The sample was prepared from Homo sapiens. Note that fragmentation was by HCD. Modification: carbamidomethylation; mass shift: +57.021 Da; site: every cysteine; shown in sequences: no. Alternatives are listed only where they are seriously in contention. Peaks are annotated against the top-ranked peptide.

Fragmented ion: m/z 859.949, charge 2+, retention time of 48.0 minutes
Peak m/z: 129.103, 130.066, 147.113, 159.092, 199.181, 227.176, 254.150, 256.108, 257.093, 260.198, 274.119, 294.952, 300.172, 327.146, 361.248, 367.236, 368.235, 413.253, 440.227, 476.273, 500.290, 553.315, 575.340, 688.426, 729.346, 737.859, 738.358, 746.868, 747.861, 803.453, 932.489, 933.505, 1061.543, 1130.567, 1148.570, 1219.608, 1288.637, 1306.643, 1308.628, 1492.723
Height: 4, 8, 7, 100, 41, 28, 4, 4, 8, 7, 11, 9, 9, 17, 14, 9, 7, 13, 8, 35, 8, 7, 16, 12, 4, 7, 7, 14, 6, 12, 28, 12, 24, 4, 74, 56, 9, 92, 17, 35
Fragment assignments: 147.11 -> y1, 260.20 -> y2, 361.25 -> y3, 476.27 -> y4, 575.34 -> y5, 688.43 -> y6, 803.45 -> y7, 932.49 -> y8, 1061.54 -> y9, 1148.57 -> y10, 1219.61 -> y11, 1306.64 -> y12, 1492.72 -> y13, 746.87 -> y13++, 227.18 -> b2, 413.25 -> b3, 500.29 -> b4, 129.10 -> y1-H2O, 1130.57 -> y10-H2O, 1288.64 -> y12-H2O, 737.86 -> y13-H2O++, 738.36 -> y13-NH3++, 553.32 -> b5-H2O, 199.18 -> a2, 256.11 -> WS-H2O internal, 274.12 -> WS internal, 300.17 -> LW internal, 159.09 -> imm(W)
Top hit: ILWSASEEDLVDTLK, firm, 99%
Mods: none | Explained intensity: 86% | Observed mass: 1717.883 Da